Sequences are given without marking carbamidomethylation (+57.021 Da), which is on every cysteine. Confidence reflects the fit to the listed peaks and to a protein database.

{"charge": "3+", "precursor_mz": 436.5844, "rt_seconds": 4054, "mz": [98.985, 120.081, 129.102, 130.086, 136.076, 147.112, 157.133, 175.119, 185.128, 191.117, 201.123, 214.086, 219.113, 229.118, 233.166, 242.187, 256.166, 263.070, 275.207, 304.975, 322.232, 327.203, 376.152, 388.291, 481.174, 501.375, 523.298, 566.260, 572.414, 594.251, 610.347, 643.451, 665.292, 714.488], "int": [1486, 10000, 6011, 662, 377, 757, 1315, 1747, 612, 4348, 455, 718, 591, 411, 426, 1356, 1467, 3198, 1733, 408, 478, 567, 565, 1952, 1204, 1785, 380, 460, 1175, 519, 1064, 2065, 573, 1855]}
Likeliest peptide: AFM(+15.99)DLAAAILKK
Estimated confidence: 99%
Modified residues: oxidation on M3
Chemical formula: C60H102N14O16S
Calculated monoisotopic mass: 1306.7319 Da
Precursor error: -0.4 ppm
Measured neutral mass: 1306.731 Da
Stretches of unproven order: A1-F2, M3-D4
Peak identities:
y1	147.112
y2	275.207
y3	388.291
y4	501.375
y5	572.414
y6	643.451
y6++	322.232
y7	714.488
b2	219.113
b4	481.174
b5	594.251
b6	665.292
y1-H2O	129.102
y1-NH3	130.086
y11-NH3++	610.347
a2	191.117
a5	566.260
LA-CO internal	157.133
LA internal	185.128
DL-CO internal	201.123
DL internal	229.118
LK internal	242.187
LAA internal	256.166
M(+15.99)D internal	263.070
LAAA internal	327.203
M(+15.99)DL internal	376.152
imm F	120.081

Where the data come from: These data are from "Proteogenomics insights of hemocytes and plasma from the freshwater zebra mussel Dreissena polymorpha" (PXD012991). The sample was sourced from Dreissena polymorpha. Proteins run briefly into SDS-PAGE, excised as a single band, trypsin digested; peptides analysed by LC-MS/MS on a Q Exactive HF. Digestion was done with trypsin.